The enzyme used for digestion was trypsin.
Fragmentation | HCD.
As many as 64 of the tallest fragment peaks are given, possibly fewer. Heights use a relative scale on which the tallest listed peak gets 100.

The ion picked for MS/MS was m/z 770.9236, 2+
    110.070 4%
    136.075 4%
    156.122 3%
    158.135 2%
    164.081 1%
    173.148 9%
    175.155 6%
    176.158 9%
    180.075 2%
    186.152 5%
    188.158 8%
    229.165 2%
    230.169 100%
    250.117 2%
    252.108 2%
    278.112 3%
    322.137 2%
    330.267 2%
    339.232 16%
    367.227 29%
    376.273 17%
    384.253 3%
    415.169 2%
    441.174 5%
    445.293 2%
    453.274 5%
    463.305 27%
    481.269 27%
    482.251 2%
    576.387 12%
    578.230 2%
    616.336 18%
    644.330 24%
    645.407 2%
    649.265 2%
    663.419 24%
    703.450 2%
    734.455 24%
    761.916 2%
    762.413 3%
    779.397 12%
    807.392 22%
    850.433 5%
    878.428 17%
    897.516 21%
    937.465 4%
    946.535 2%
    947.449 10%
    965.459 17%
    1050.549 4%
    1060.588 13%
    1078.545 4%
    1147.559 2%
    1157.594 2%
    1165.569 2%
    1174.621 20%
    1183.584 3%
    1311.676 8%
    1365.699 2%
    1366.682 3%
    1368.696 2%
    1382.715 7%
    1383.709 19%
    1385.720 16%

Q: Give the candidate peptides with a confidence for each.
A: [+229.1629]-HNYYASISK[+229.1629] [99%]

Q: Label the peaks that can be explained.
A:
376.273  y1
463.305  y2
576.387  y3
663.419  y4
734.455  y5
897.516  y6
1060.588  y7
1174.621  y8
367.227  b1
481.269  b2
644.330  b3
807.392  b4
878.428  b5
965.459  b6
1078.545  b7
1165.569  b8
445.293  y2-H2O
645.407  y4-H2O
1157.594  y8-NH3
947.449  b6-H2O
1147.559  b8-H2O
339.232  a1
453.274  a2
616.336  a3
779.397  a4
850.433  a5
937.465  a6
1050.549  a7
761.916  prec-H2O²⁺
762.413  prec-NH3²⁺
250.117  int NY-CO
278.112  int NY
322.137  int YAS
441.174  int NYY
110.070  H immonium
136.075  Y immonium
230.169  tag ion

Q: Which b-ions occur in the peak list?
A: b1, b2, b3, b4, b5, b6, b7 and b8.

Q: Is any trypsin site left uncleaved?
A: The peptide contains none.